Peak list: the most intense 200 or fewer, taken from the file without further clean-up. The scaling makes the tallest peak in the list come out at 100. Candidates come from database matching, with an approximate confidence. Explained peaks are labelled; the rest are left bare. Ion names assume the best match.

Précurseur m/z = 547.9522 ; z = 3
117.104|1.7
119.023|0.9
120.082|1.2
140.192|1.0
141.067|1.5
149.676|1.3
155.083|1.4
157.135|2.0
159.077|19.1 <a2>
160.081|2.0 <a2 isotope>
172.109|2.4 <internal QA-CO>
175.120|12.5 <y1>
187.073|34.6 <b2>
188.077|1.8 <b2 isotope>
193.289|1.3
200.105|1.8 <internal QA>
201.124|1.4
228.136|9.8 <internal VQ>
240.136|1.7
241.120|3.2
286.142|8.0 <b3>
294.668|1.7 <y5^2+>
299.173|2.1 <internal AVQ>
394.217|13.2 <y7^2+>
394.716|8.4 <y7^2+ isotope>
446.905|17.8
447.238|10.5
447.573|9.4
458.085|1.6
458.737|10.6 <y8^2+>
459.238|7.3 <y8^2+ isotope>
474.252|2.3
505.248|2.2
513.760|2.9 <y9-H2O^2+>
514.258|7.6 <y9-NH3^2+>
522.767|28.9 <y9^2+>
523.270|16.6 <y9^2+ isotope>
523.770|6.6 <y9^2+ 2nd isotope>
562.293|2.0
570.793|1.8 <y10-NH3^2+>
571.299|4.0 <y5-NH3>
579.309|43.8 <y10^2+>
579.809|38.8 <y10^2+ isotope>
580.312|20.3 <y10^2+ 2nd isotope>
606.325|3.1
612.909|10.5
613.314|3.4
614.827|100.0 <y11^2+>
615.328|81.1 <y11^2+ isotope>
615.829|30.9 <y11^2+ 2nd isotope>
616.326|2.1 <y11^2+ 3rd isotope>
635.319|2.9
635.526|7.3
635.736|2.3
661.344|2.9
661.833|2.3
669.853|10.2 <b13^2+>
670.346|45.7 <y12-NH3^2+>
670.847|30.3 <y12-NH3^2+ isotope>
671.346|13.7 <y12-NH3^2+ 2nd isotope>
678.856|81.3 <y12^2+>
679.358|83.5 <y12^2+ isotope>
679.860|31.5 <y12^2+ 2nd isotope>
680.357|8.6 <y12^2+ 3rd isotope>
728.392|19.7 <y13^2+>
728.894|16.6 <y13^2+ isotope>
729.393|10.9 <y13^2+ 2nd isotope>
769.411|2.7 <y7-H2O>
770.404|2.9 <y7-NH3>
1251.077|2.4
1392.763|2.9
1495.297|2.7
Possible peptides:
* DAVQALQEAQGRAER: very strong, 99%
Monoisotopic mass: 1640.8230 Da; Precursor mass error: +7.1 ppm; Intensity explained: 89%; Bonds covered: 10 of 14; Observed mass: 1640.835 Da; Residues the ladder does not order: D1-A2, A9-Q10, G11-A13

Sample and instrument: Sample source (organism): Homo sapiens. Cleaved with trypsin. The peptide ions were fragmented by HCD.